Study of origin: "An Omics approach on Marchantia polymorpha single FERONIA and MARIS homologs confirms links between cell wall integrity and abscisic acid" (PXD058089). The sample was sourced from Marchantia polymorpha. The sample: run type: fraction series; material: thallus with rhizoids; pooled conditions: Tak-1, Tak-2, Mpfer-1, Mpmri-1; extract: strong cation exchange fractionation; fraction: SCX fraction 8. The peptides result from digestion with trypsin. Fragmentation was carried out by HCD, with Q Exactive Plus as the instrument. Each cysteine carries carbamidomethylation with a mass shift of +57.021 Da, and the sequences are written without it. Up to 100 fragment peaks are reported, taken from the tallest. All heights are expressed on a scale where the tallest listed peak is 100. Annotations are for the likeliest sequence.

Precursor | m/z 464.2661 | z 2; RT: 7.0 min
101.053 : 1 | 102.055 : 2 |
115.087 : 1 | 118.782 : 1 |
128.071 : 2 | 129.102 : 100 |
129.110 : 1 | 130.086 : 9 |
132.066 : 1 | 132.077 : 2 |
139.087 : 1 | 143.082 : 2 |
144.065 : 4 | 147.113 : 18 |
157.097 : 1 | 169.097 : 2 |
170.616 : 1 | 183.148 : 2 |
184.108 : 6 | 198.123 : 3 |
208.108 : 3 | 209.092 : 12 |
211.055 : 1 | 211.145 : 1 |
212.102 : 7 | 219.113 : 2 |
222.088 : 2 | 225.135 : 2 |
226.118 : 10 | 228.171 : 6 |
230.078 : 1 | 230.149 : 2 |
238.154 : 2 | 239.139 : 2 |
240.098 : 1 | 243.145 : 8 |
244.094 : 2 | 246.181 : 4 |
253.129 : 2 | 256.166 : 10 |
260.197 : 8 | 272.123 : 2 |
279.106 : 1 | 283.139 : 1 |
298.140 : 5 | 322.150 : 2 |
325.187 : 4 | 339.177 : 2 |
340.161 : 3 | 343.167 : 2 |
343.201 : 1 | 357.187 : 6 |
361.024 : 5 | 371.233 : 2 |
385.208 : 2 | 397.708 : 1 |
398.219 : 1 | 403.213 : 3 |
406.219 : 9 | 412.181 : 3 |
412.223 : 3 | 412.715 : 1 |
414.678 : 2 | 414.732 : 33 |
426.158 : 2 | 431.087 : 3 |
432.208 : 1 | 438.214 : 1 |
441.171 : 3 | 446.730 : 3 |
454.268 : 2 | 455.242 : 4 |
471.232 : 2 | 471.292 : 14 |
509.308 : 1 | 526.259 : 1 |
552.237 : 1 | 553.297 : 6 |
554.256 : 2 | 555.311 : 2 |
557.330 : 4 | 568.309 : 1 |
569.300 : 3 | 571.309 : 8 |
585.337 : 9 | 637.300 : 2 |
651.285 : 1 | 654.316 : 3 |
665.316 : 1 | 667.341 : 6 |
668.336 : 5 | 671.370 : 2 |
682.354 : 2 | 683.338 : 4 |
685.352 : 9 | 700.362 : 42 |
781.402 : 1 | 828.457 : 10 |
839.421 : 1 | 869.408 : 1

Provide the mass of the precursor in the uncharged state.
In daltons, 926.518, from (m/z − 1.00728) × 2.

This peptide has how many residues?
Length: 8 residues.

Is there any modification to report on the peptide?
None.

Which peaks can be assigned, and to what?
147.113 → y1 +K
260.197 → y2 +L
471.292 → y4 +PN
585.337 → y5 +N
700.362 → y6 +D
828.457 → y7 +K
414.732 → y7++
228.171 → b2 +VK
343.201 → b3 +D
668.336 → b6 +NPN
129.102 → y1-H2O
130.086 → y1-NH3
454.268 → y4-NH3
568.309 → y5-NH3
682.354 → y6-H2O
683.338 → y6-NH3
406.219 → y7-NH3++
211.145 → b2-NH3
325.187 → b3-H2O
441.171 → internal-DNPN

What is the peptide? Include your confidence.
VKDNPNLK
Match confidence: 0.99

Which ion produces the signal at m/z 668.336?
The peak at m/z 668.336 is assigned to b6, which represents the first 6 residues (VKDNPN), charge 1+.

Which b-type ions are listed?
b2, b3 and b6.